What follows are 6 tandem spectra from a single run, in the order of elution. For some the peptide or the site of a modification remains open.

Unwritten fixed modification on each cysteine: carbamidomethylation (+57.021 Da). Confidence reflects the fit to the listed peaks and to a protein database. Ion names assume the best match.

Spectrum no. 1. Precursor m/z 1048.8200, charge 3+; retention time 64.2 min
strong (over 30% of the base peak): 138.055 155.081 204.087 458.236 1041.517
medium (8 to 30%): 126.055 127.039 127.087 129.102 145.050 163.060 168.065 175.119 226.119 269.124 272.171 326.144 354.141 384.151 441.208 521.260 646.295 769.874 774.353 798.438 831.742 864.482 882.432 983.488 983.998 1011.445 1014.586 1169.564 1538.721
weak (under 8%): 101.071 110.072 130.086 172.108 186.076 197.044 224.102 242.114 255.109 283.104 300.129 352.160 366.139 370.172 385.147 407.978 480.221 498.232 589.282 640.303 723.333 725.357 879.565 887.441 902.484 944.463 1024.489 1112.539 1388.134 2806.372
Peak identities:
- y1 +R, 175.119
- y4 +PGE, 458.236
- y5 +M, 589.282
- y6 +G, 646.295
- y7 +Q, 774.353
- y8 +L, 887.441
- y9 +G, 944.463
- y10 +P, 1041.517
- y10^2+, 521.260
- y11 +A, 1112.539
- y12 +G, 1169.564
- y16, 1538.721
- y16^2+, 769.874
- y19^2+ +PGA, 882.432
- b4, 300.129
- y4-NH3, 441.208
- y10-NH3, 1024.489
- y13-H2O^2+, 640.303
- b4-NH3, 283.104
- b5-NH3, 354.141
- a2, 101.071
- internal PGS-H2O, 224.102
- internal GAP, 226.119
- internal PGS, 242.114
- internal PGN, 269.124
- internal PGSQ, 370.172
- internal PGND, 384.151
- internal PGSQGA, 498.232
First choice: GANGAPGNDGAKGDAGAPGAPGSQGAPGLQGMPGER
P(correct): 0.90
Other contenders: none found
Calculated mass: 3143.4439 Da
Error: -1.8 ppm

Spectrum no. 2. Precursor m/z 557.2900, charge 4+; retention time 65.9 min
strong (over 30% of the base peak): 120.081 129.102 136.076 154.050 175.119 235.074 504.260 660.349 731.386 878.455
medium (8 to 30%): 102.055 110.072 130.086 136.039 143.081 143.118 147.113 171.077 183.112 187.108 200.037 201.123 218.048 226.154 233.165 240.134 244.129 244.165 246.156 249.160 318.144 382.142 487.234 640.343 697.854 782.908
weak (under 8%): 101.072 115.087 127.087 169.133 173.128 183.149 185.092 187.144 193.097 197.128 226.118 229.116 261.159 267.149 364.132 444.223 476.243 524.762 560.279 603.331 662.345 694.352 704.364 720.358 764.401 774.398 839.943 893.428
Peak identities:
- y1 +R, 175.119
- y2 +A, 246.156
- y4 +TE, 476.243
- y6 +AF, 694.352
- y11^2+, 640.343
- y12^2+ +D, 697.854
- y14^2+ +GI, 782.908
- y14-NH3^2+, 774.398
- a1, 101.072
- imm(E), 102.055
- imm(F), 120.081
First choice: QTM(ox)TALGIDTARKEAFTEAR
P(correct): 0.90
Other contenders: none found
Calculated mass: 2225.1110 Da
Error: +8.9 ppm

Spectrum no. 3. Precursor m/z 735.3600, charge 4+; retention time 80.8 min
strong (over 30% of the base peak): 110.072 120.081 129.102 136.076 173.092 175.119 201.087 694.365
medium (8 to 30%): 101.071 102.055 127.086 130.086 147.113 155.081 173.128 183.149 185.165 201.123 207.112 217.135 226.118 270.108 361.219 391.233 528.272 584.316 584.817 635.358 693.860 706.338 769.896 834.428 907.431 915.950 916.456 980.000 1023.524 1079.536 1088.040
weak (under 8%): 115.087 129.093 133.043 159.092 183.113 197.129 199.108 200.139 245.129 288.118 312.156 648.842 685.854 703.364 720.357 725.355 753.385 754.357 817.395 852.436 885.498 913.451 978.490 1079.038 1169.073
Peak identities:
- y1 +R, 175.119
- y3 +SV, 361.219
- y10^2+, 528.272
- y11^2+ +I, 584.817
- y12^2+ +Q, 648.842
- y14^2+ +EL, 769.896
- y15^2+ +E, 834.428
- y16^2+ +Y, 915.950
- y17^2+ +K, 980.000
- y18^2+ +S, 1023.524
- y19^2+ +Q(deam), 1088.040
- y24^3+, 913.451
- b2 +AE, 201.087
- y19-H2O^2+, 1079.038
- y19-NH3^2+, 1079.536
- a2, 173.092
- internal AES-H2O, 270.108
- internal AES, 288.118
- imm(Q), 101.071
- imm(E), 102.055
- imm(H), 110.072
- imm(Y), 136.076
- y16^2+ iso1, 916.456
First choice: AEAESLYQ(deam)SKYEELQITAGRHGDSVR
P(correct): 0.85
Other contenders: none found
Calculated mass: 2937.4104 Da
Error: +0.2 ppm

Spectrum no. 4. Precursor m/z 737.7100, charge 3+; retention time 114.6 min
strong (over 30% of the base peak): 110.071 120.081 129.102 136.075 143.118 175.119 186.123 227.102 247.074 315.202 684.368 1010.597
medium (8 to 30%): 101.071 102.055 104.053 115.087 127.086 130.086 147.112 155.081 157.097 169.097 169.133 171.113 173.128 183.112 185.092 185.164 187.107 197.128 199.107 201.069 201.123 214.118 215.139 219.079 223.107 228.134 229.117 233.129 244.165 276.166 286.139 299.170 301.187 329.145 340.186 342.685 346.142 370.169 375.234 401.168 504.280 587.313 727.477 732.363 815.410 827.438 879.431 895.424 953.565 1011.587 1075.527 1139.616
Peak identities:
- y1 +K, 147.112
- y2 +P, 244.165
- y3 +G, 301.187
- y7, 727.477
- y9 +PE, 953.565
- y10 +G, 1010.597
- b2 +MD, 247.074
- b3 +V, 346.142
- y1-H2O, 129.102
- y1-NH3, 130.086
- a2, 219.079
- internal GDI, 286.139
- internal DVN, 329.145
- internal GDID, 401.168
- imm(E), 102.055
- imm(M), 104.053
First choice: MDVNVGDIDIEGPEGKLKGPK
P(correct): 0.90
Other contenders: none found
Calculated mass: 2210.1253 Da
Error: -7.7 ppm

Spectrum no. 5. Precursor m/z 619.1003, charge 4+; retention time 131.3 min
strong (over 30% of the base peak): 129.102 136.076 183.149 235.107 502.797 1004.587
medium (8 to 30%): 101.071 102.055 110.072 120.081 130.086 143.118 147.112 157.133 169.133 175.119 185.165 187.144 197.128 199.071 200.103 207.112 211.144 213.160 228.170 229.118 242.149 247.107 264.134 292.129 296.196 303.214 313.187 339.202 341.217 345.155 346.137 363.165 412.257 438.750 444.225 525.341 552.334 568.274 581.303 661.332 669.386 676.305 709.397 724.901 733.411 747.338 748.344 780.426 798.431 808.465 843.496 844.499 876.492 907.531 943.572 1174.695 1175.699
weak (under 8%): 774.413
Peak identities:
- y1 +K, 147.112
- y2 +R, 303.214
- y4 +YD, 581.303
- y5 +K, 709.397
- y6 +V, 808.465
- y7 +V, 907.531
- y8 +P, 1004.587
- y8^2+, 502.797
- y9^2+ +V, 552.334
- y10 +A, 1174.695
- y12^2+ +QY, 733.411
- b2 +VL, 213.160
- b3 +Q, 341.217
- b4 +A, 412.257
- b5 +L, 525.341
- b7 +GS, 669.386
- b8 +E, 798.431
- y1-H2O, 129.102
- y1-NH3, 130.086
- y12-NH3^2+, 724.901
- b8-H2O, 780.426
- a2, 185.165
- internal VP-CO, 169.133
- internal PI-CO, 183.149
- internal VP, 197.128
- internal QA, 200.103
- internal YA-CO, 207.112
- internal PI, 211.144
- internal VK, 228.170
- internal YA, 235.107
- internal LQ, 242.149
- internal QY-CO, 264.134
- internal QY, 292.129
- internal VPV, 296.196
- internal LQA, 313.187
- internal PIQ, 339.202
- internal QYA, 363.165
- imm(Q), 101.071
- imm(E), 102.055
- imm(Y), 136.076
- y10 iso1, 1175.699
First choice: VLQALGSEPIQYAVPVVKYDRK
P(correct): 0.99
Other contenders: none found
Calculated mass: 2472.3740 Da
Error: -0.8 ppm

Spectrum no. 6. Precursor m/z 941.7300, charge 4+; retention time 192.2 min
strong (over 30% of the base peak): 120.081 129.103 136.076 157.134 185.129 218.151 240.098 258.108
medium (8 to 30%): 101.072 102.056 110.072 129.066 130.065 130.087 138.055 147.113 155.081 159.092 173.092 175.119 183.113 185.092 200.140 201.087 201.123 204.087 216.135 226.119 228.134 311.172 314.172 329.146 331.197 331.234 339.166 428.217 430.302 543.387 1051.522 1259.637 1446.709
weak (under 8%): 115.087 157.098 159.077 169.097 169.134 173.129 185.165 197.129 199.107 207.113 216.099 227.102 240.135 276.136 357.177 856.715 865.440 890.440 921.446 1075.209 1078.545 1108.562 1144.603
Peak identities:
- y1 +K, 147.113
- y2 +A, 218.151
- y3 +L, 331.234
- y4 +V, 430.302
- y5 +I, 543.387
- b2 +IA, 185.129
- b3 +E, 314.172
- y1-H2O, 129.103
- y1-NH3, 130.087
- y2-H2O, 200.140
- y2-NH3, 201.123
- a2, 157.134
- internal AEQ, 329.146
- internal EQV-H2O, 339.166
- internal EQV, 357.177
- internal AEQV, 428.217
- imm(Q), 101.072
- imm(E), 102.056
- imm(F), 120.081
- imm(W), 159.092
First choice: IAEQVASFQEEKSKLDAEVSKWDDSGNDIIVLAK as its M+1 isotope
P(correct): 0.25
Other contenders: IAEQVASFQ(deam)EEKSKLDAEVSKWDDSGNDIIVLAK (0.25); IAEQ(deam)VASFQEEKSKLDAEVSKWDDSGNDIIVLAK (0.20); IAEQVASFQEEKSKLDAEVSKWDDSGN(deam)DIIVLAK (0.20)

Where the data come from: Source organism: Homo sapiens. Sample conditions: material: primary fibroblasts; treatment: untreated control; extract: cytoplasmic fraction; method: LC-MS/MS data-dependent, Q Exactive, label-free. Enzyme used for proteolysis: trypsin. Precursor fragmentation: HCD.